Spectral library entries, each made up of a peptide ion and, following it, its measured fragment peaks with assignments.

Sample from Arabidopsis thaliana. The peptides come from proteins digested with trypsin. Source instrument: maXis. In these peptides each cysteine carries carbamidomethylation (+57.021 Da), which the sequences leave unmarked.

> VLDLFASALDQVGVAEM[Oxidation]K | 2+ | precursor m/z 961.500
266.1526 94
294.1510 155 y2
328.1843 690 b3
415.1835 74
423.1920 209 y3
430.2391 147
438.2247 103
468.2401 95
476.2161 64 y4-H2O
494.2265 999 y4
496.2278 166
496.2543 122
542.2243 65
546.2877 176
560.2334 166
560.3098 223
560.3493 275
571.2385 50
585.3604 46
588.3398 179 b5
592.2916 71
594.2875 86
610.3257 68
614.3526 76
649.2837 80
650.3185 656 y6
655.3187 57
659.3748 188 b6
665.3384 104
666.2810 88
686.3095 69
692.7675 87
707.3360 98
728.3931 207 b7-H2O
734.3243 106
747.3988 135
749.3815 203 y7
752.2936 105
753.3820 60
761.3792 194
768.3408 95
779.3680 70
799.4352 245 b8-H2O
806.4070 52
817.4470 425 b8
873.4626 167
877.4439 242 y8
880.4350 108
888.4463 84
901.5481 50
905.4225 103
912.5210 126 b9-H2O
918.3154 55
923.4476 79
928.4729 73 y9-CH4SO
940.4606 145
944.4743 43
945.5208 70
953.0048 119
964.5480 132
974.4655 97 y9-H2O
992.4701 592 y9
999.4948 104
1043.5569 330
1105.5507 313 y10
1111.5751 36
1129.6122 117
1130.6073 159
1176.5892 398 y11
1263.6187 143 y12
1264.6416 295
1266.6279 101
1272.6809 97 b12
1273.6813 149 b12 iso1
1319.6788 94
1334.6588 362 y13
1402.5742 67
1413.6603 93
1417.7551 128
1481.7223 233 y14
1510.7811 109
Confidence: high, 99%

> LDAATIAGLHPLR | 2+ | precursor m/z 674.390
229.1170 164 b2
231.0970 225
237.1221 297
249.1258 112
259.0909 304
265.1185 451
270.1131 100
277.1173 139
284.0824 92
286.1502 81
294.1817 250
296.1552 95
300.1549 237 b3
335.1474 183
338.1776 89
339.1307 100
341.1083 78
341.1446 221
346.1390 111
357.1819 79
357.2065 76
360.1535 119
367.1231 117
375.1413 124
378.2015 436
383.1923 79
385.1349 278
385.2549 437 y3
387.2006 96
388.1508 173
388.1822 113
391.1991 103
401.2052 156
403.1613 92
404.1462 95
404.2249 441
408.2245 320
415.1826 92
417.1766 76
427.2138 82
442.1921 103
452.2226 77
454.2273 160 b5-H2O
469.1720 123
474.2689 96
486.1918 138
514.1926 204
517.3082 498
522.3092 239 y4
526.2473 89
527.2905 132
530.2657 83
532.2035 163
537.2673 338
547.2274 390
549.2176 120
559.2964 84
560.2681 83
568.2062 82
585.3201 82 b6
602.2558 87
613.3336 87
630.3925 538
635.3995 91 y5
644.3497 164
650.3493 238
656.2771 87
672.3447 146
672.4051 199
676.4153 485
677.3597 82
678.3104 91
692.4192 459 y6
721.3848 326
731.4022 100
732.3612 93
763.4541 940 y7
775.3418 103
776.4405 81
793.4561 999
808.4177 751
823.4186 83
838.3986 91
845.4491 77
876.5387 380 y8
901.4382 413
921.4689 113
937.4662 339
940.5210 537
944.5139 122
945.4438 220
966.4592 223
977.5859 476 y9
1041.5703 253
1049.6272 86
1066.4863 101
1084.5308 101
1085.5316 151
1136.5612 101
1156.6056 97
Confidence: high, 99%

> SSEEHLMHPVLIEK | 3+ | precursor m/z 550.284
230.1190 221
239.1190 196
247.1067 310
258.1447 480 y2-H2O
265.1185 232
267.1078 231
269.1046 242
270.1451 405
272.1719 299
276.1552 330 y2
283.6359 240
288.1586 187
292.1418 263
311.1688 227
328.1532 201
328.1960 240
331.2000 211
346.1753 247
346.2081 295
347.6735 182
349.7262 509 y6++
363.1956 344
366.1638 201
382.1923 180
385.2190 188
389.2383 350 y3
395.1909 212
396.1559 315
434.2224 224
436.2293 350
437.2148 235
440.2158 236
457.2366 235
460.2379 343
468.7055 186
473.2563 253
475.2538 615
480.6991 226
487.2948 196
488.2589 341
492.2246 293
502.3229 443 y4
504.7217 184
509.2356 203
512.2768 228
514.2514 258
521.2706 186 y13+++
524.2621 191
527.2359 323
529.7319 291
530.7439 247
531.2763 297
533.2564 190
538.2642 224
542.2415 182
546.2614 257
548.2781 999
553.2969 527
553.3486 321
560.7618 195
564.2896 182
565.2552 193 b10-H2O++
568.2747 381
571.3156 258
574.2641 581 b10++
588.3359 681
601.3887 279 y5
609.3499 233
615.3373 332
621.2656 310
626.3140 248
630.8062 203 b11++
632.3267 236
649.3143 320
655.2975 266
662.3237 191
683.2966 348 b6
691.3830 222
694.3397 289
698.4451 340 y6
699.4626 192
717.3289 596
732.3849 195
742.3687 239
745.4038 220
763.3513 234
774.4157 371
780.3620 722
786.3531 205
788.4027 259
801.4223 500
806.3990 217
814.3382 360 b7
849.3697 184
873.3821 226
879.4244 236
903.4248 303
904.4471 212
951.4020 201 b8
966.4609 395
Confidence: high, 99%